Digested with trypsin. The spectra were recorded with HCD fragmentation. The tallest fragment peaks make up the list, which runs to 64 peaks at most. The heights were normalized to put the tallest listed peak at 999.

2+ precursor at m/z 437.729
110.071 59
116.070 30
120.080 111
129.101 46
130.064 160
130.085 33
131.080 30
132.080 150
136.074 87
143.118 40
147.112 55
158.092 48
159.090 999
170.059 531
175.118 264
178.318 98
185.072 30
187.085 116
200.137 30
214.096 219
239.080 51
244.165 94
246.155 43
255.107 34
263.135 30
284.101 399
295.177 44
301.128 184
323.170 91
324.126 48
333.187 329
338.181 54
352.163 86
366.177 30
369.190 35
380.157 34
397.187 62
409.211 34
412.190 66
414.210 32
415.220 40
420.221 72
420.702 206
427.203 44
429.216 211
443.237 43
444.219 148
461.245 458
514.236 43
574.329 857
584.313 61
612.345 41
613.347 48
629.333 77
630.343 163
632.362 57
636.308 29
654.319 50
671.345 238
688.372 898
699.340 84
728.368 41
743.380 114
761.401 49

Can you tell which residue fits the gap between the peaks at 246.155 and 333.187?
The spacing comes out at 87.032. That corresponds to serine (S), residue mass 87.032.

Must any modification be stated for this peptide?
Modifications to report: none.

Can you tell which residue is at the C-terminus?
R = arginine.

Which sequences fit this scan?
WNLQSAR
Probability correct: 99%

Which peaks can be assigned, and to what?
158.092 -> y(1)-NH3, 159.090 -> W immonium, 175.118 -> y(1), 246.155 -> y(2), 284.101 -> b(2)-NH3, 301.128 -> b(2), 333.187 -> y(3), 397.187 -> b(3)-NH3, 414.210 -> b(3), 429.216 -> precursor-NH3^2+, 443.237 -> y(4)-H2O, 444.219 -> y(4)-NH3, 461.245 -> y(4), 574.329 -> y(5), 671.345 -> y(6)-NH3, 688.372 -> y(6)

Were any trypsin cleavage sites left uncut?
Zero missed sites.

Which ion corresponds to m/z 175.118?
The identity of the m/z 175.118 peak is y(1): the last residue (R), charge 1+.

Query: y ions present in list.
y1, y2, y3, y4, y5 and y6.

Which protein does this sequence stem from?
methionyl-tRNA formyltransferase (RHTO0S_13e05534g, A0A061BJC3, Rhodotorula toruloides), residues 285 to 291; it is shared, with other genes numbering 1.